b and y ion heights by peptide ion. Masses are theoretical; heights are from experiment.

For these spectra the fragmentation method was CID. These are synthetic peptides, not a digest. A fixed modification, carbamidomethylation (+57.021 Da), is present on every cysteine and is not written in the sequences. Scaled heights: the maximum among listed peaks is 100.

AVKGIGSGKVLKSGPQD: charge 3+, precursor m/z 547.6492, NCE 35
171.113 3 b2+
299.208 2 b3+
356.229 6 b4+
359.156 4 y3+
399.745 3 b9++
416.178 3 y4+
422.232 4 y8++
449.279 13 b10++
469.313 9 b5+
486.280 5 y9++
503.210 38 y5+
505.821 10 b11++
514.790 6 y10++
526.335 6 b6+
558.306 2 y11++
569.869 6 b12++
586.817 14 y12++
613.367 6 b7+
631.305 16 y6+
641.896 7 b14++
643.359 12 y13++
670.388 6 b8+
671.870 60 y14++
690.422 5 b15++
735.917 100 y15++
744.389 39 y7+
754.451 29 b16++
785.452 2 y16++
798.483 11 b9+
843.457 20 y8+

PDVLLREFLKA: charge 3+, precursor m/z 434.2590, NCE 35
213.087 21 b2+
218.150 5 y2+
312.155 10 b3+
331.234 3 y3+
347.716 7 b6++
382.227 5 y6++
412.237 36 b7++
425.239 26 b4+
438.769 2 y7++
478.302 3 y4+
485.771 23 b8++
495.311 19 y8++
538.324 2 b5+
542.313 14 b9++
544.845 100 y9++
602.358 76 y10++
606.361 12 b10++
607.345 7 y5+
694.425 2 b6+
823.467 3 b7+
970.536 10 b8+
1083.620 5 b9+

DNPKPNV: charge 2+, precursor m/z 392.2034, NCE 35
118.086 1 y1+
230.077 50 b2+
277.668 10 y5++
329.182 3 y3+
334.690 3 y6++
457.277 2 y4+
554.330 100 y5+
666.321 5 b6+

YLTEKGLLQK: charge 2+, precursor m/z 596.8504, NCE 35
275.171 4 y2+
277.155 16 b2+
318.174 1 b5++
343.732 3 y6++
378.202 10 b3+
388.255 8 y3+
408.253 1 y7++
458.777 75 y8++
459.768 3 b8++
501.340 5 y4+
507.245 7 b4+
515.319 25 y9++
523.798 3 b9++
558.361 45 y5+
635.340 3 b5+
686.456 33 y6+
692.361 3 b6+
805.445 10 b7+
815.499 26 y7+
916.546 100 y8+
918.529 24 b8+
1029.630 6 y9+
1046.588 22 b9+

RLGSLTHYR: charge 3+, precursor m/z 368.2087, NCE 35
175.119 14 y1+
207.627 7 b4++
238.124 89 y3++
264.169 1 b5++
270.192 3 b2+
288.648 55 y4++
314.692 19 b6++
327.214 5 b3+
338.182 85 y2+
345.190 11 y5++
383.222 11 b7++
388.706 11 y6++
414.246 53 b4+
417.217 5 y7++
464.754 8 b8++
473.759 9 y8++
475.241 100 y3+
527.330 69 b5+
576.289 35 y4+
628.378 27 b6+
833.426 3 y7+

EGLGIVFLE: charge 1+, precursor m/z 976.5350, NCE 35
357.177 1 b4+
408.213 1 y3+
470.261 6 b5+
507.281 13 y4+
569.329 26 b6+
620.365 2 y5+
677.387 5 y6+
716.398 50 b7+
790.471 5 y7+
829.482 100 b8+
847.492 2 y8+

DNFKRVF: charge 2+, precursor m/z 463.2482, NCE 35
166.086 5 y1+
230.077 18 b2+
265.155 4 y2+
331.174 6 b5++
348.713 24 y5++
377.146 3 b3+
380.709 19 b6++
405.735 100 y6++
421.256 22 y3+
549.351 33 y4+
661.342 4 b5+
696.419 27 y5+
760.410 3 b6+

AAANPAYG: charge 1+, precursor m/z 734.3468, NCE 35
239.103 4 y2+
328.162 1 b4+
407.193 64 y4+
425.214 6 b5+
496.251 31 b6+
521.235 12 y5+
592.273 4 y6+
659.315 100 b7+